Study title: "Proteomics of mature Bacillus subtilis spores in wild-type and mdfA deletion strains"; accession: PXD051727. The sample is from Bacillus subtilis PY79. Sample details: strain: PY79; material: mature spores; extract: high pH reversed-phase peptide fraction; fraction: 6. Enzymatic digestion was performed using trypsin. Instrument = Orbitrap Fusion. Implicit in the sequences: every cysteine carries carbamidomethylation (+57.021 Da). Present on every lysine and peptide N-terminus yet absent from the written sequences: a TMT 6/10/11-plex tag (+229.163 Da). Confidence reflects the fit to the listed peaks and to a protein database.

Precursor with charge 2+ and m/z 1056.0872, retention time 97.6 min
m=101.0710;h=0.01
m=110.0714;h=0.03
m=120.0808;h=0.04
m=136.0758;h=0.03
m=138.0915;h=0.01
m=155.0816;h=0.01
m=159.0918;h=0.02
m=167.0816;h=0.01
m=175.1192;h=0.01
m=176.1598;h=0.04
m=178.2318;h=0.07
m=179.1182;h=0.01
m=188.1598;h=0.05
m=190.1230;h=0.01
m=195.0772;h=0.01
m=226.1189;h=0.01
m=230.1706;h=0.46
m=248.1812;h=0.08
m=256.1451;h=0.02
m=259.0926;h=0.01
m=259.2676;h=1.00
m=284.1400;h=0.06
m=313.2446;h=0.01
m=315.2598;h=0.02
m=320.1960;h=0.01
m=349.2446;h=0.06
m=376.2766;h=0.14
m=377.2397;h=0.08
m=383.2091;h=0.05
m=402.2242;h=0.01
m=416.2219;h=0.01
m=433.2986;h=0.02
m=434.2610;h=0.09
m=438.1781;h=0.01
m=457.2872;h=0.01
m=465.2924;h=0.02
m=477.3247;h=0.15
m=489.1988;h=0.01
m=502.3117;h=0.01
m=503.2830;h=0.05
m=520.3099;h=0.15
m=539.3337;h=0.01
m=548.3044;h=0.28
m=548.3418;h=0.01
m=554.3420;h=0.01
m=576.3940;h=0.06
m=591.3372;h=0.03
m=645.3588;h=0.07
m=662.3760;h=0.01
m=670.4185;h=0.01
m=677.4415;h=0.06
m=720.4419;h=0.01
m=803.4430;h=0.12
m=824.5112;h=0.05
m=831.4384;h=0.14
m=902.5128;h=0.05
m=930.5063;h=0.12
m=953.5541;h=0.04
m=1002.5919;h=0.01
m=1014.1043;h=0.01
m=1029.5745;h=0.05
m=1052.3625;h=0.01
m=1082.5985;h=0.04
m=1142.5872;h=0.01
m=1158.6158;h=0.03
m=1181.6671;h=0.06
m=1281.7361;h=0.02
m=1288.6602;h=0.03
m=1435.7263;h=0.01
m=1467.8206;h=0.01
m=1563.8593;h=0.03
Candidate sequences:
* FGNPWVVEEFTVTK (near certain, 99%)
Modifications: only the fixed ones; Calculated mass: 2110.1505 Da; From protein: Putative aldehyde dehydrogenase AldY (aldY, P94358); Residues: 459-472; Protein's organism: Bacillus subtilis; Precursor neutral mass: 2110.160 Da; Order not shown by the fragments: none
Ions assigned: 230.1706: tag ion, 548.3044: b3, 520.3099: a3, 477.3247: y2, 831.4384: b5, 376.2766: y1, 930.5063: b6, 803.4430: a5, 434.2610: b2, 377.2397: b1, 645.3588: b4, 576.3940: y3, 284.1400: internal PW, 1181.6671: y8, 677.4415: y4, 349.2446: a1, 824.5112: y5, 1029.5745: b7, 902.5128: a6, 383.2091: internal PWV, 1082.5985: y7, 120.0808: immonium F, 953.5541: y6, 1158.6158: b8, 591.3372: y8^2, 1563.8593: y11, 256.1451: internal PW-CO, 159.0918: immonium W, 259.0926: internal EE